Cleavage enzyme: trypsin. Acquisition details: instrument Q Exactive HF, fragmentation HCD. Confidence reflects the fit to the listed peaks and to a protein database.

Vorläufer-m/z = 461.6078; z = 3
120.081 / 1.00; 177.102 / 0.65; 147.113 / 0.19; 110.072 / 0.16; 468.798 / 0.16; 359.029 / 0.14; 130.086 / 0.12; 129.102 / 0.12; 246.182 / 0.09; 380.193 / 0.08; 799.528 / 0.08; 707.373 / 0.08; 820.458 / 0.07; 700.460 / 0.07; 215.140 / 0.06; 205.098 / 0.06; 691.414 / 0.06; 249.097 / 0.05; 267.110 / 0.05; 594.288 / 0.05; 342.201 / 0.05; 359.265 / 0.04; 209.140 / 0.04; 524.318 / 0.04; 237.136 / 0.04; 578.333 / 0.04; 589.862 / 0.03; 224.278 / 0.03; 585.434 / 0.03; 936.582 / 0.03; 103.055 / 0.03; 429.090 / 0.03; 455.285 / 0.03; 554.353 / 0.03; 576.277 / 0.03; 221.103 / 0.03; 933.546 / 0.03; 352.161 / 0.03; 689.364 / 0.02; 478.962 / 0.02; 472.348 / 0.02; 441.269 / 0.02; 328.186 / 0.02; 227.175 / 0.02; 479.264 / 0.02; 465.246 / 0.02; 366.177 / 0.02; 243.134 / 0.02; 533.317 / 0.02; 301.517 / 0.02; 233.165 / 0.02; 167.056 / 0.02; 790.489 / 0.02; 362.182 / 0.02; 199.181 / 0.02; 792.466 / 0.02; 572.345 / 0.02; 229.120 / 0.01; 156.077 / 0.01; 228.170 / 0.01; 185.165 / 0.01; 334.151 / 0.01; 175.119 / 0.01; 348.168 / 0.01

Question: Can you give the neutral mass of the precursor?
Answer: 1381.802 Da, i.e. (m/z − 1.00728) × 3.

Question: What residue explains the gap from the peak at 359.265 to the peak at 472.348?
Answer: That is a gap of 113.083, so it matches leucine or isoleucine (L/I) (residue mass 113.084).

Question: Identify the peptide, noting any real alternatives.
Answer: GFLEHVDLLLVK, probability 99%

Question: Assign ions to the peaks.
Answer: immonium H = 110.072; immonium F = 120.081; y1-H2O = 129.102; y1-NH3 = 130.086; y1 = 147.113; a2 = 177.102; LL-CO internal = 199.181; b2 = 205.098; HV-CO internal = 209.140; LE-CO internal = 215.140; LL internal = 227.175; y2-H2O = 228.170; DL internal = 229.120; HV internal = 237.136; LE internal = 243.134; y2 = 246.182; EH-H2O internal = 249.097; EH internal = 267.110; VDL internal = 328.186; DLL internal = 342.201; EHV-H2O internal = 348.168; HVD internal = 352.161; y3 = 359.265; LEH-H2O internal = 362.182; EHV internal = 366.177; LEH internal = 380.193; VDLL internal = 441.269; DLLL internal = 455.285; HVDL internal = 465.246; y8++ = 468.798; y4 = 472.348; LEHV internal = 479.264; y9-H2O++ = 524.318; y9++ = 533.317; y5 = 585.434; y10++ = 589.862; y6 = 700.460; y7 = 799.528; y8 = 936.582

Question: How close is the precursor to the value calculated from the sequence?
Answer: The error is +3.3 ppm relative to the theoretical m/z of 461.6063.